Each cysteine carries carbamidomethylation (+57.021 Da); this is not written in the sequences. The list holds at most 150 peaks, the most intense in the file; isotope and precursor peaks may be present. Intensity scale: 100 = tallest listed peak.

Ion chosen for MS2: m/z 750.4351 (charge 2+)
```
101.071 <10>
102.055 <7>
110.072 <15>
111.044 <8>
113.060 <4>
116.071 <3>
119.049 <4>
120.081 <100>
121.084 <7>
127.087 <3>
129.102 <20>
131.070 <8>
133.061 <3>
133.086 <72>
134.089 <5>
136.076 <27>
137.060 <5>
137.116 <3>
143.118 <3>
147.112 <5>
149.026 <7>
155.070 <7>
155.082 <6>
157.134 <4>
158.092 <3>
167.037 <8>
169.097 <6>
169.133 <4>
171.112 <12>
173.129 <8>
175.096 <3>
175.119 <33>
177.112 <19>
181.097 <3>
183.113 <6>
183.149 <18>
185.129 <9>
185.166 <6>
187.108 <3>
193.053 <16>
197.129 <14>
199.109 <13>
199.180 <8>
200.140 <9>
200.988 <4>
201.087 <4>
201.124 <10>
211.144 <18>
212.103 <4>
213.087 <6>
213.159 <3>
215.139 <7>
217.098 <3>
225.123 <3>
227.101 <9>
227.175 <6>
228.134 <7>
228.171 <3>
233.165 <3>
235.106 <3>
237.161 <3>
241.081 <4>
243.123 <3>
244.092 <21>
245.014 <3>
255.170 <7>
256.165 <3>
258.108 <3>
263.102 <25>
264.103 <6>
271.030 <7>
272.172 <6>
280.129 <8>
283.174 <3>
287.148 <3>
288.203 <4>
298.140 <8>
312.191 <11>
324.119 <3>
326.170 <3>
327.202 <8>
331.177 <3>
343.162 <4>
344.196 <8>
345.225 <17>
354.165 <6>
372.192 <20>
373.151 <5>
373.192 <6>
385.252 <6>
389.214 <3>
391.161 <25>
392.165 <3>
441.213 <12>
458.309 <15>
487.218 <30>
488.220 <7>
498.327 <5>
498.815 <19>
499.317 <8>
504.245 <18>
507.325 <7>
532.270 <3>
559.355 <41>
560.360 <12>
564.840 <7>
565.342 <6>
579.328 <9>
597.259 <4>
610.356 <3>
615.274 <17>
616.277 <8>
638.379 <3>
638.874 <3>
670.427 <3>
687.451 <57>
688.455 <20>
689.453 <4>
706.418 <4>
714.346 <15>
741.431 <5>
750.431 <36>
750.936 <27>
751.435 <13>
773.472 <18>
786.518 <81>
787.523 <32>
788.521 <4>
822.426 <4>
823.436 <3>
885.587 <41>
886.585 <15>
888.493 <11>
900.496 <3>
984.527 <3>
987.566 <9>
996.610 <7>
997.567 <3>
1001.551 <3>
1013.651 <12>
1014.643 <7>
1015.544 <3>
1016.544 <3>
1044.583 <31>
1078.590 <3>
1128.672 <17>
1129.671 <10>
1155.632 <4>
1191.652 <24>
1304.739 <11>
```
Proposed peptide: (-17.03)-QLFDQVVKTIGLR - high, 99%
Modified residues: cyclisation to pyroglutamate on the N-terminus; Cleavages seen: 11 of 12; Neutral mass: 1498.856 Da; Residues the ladder does not order: Q1-L2
Peak identities: immonium Q (101.07); immonium F (120.08); immonium F iso1 (121.08); internal IG-CO (143.12); y1-NH3 (158.09); internal IG (171.11); y1 (175.12); a2 (197.13); internal QV-CO (200.14); internal TI (215.14); b2 (225.12); internal QV (228.13); internal VK (228.17); internal FD-CO (235.11); internal DQ (244.09); internal FD (263.10); internal FD iso1 (264.10); y2 (288.20); internal QVV (327.20); internal DQV (343.16); a3 (344.20); y3 (345.23); b3 (372.19); b3 iso1 (373.19); y7-NH3^2+ (385.25); internal FDQ (391.16); internal FDQ iso1 (392.17); y4 (458.31); b4 (487.22); b4 iso1 (488.22); y9-NH3^2+ (498.82); y9-NH3^2+ iso1 (499.32); internal LFDQ (504.25); y9^2+ (507.33); y5 (559.36); y5 iso1 (560.36); y10^2+ (564.84); y10^2+ iso1 (565.34); b5 (615.27); b5 iso1 (616.28); y11^2+ (638.38); y6-NH3 (670.43); y6 (687.45); y6 iso1 (688.46); y6 iso2 (689.45); b6 (714.35); precursor-H2O^2+ (741.43); precursor^2+ (750.43); precursor^2+ iso1 (750.94); precursor^2+ iso2 (751.44); y7 (786.52); y7 iso1 (787.52); y7 iso2 (788.52); y8 (885.59); y8 iso1 (886.59); y9-NH3 (996.61); y9 (1013.65); y10 (1128.67); y10 iso1 (1129.67); b10 (1155.63)

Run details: This sample is of Homo sapiens origin. Sample conditions: material: breast tumour tissue (FFPE) spiked with super-SILAC mix. The protein sample was treated with trypsin for digestion. Peptide fragmentation: HCD.